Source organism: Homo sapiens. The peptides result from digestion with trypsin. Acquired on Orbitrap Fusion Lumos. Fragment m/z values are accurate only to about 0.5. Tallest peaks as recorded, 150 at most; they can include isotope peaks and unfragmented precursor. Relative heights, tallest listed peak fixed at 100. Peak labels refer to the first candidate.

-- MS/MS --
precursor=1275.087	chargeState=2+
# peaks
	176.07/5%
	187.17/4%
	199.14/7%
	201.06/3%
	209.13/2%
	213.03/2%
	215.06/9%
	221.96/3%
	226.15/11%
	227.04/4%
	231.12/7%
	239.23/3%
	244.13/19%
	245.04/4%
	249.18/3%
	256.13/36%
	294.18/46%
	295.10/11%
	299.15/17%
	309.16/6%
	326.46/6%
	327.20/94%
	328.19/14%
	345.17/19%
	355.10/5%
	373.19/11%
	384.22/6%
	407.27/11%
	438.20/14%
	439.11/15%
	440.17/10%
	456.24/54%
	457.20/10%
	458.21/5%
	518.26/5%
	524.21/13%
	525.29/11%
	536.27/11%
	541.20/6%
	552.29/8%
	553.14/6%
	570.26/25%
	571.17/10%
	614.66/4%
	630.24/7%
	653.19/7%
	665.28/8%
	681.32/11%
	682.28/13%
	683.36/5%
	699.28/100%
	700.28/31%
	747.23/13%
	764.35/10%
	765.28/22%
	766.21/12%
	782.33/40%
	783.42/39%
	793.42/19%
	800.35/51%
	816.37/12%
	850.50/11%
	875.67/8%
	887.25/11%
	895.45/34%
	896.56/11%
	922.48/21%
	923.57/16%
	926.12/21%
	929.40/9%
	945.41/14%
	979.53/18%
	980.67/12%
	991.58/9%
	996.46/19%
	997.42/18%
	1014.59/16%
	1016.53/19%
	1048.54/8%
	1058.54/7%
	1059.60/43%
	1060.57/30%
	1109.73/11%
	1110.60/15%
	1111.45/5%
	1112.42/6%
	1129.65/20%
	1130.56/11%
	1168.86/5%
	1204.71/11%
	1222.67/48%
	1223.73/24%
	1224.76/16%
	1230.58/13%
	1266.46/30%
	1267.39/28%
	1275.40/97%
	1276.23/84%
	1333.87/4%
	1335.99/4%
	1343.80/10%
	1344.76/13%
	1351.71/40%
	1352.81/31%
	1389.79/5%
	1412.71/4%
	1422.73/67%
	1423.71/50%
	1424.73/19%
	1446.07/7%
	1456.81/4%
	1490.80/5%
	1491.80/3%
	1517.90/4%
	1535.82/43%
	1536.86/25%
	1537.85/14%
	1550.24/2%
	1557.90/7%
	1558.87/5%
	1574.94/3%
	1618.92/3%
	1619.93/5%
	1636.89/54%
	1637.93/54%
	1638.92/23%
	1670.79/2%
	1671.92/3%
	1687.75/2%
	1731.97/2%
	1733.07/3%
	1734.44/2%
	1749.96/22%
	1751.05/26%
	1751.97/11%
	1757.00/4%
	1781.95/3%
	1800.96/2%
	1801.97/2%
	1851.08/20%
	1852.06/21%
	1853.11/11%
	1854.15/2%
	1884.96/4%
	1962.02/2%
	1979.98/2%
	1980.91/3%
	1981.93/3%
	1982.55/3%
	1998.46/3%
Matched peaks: 294.18 = y2 +FK, 407.27 = y3 +I, 536.27 = y4 +E, 665.28 = y5 +E, 793.42 = y6 +Q, 922.48 = y7 +E, 1059.60 = y8 +H, 1222.67 = y9 +Y, 1351.71 = y10 +E, 1422.73 = y11 +A, 1535.82 = y12 +L, 1636.89 = y13 +T, 1749.96 = y14 +L, 875.67 = y14++, 1851.08 = y15 +T, 926.12 = y15++, 1979.98 = y16 +E, 199.14 = b2 +TN(-17.03), 256.13 = b3 +G, 327.20 = b4 +A, 456.24 = b5 +E, 570.26 = b6 +N, 699.28 = b7 +E, 800.35 = b8 +T, 1014.59 = b10 +LT, 1490.80 = b14, 1884.96 = b17 +HEQ, 1204.71 = y9-H2O, 1517.90 = y12-H2O, 1618.92 = y13-H2O, 1731.97 = y14-H2O, 1962.02 = y16-H2O, 239.23 = b3-NH3, 309.16 = b4-H2O, 438.20 = b5-H2O, 552.29 = b6-H2O, 681.32 = b7-H2O, 682.28 = b7-NH3, 782.33 = b8-H2O, 895.45 = b9-H2O, 996.46 = b10-H2O, 1110.60 = b11-NH3, 299.15 = a4, 1266.46 = prec-H2O++, 457.20 = b5 M+1, 571.17 = b6 M+1, 683.36 = b7-NH3 M+1, 700.28 = b7 M+1, 896.56 = b9-H2O M+1, 923.57 = y7 M+1, 1060.57 = y8 M+1, 1111.45 = b11-NH3 M+1, 1223.73 = y9 M+1, 1352.81 = y10 M+1, 1423.71 = y11 M+1, 1491.80 = b14 M+1, 1536.86 = y12 M+1, 1637.93 = y13 M+1, 1751.05 = y14 M+1, 1852.06 = y15 M+1
Peptide call: TN(-17.03)GAENETLTLAEYHEQEEIFK, probability 75%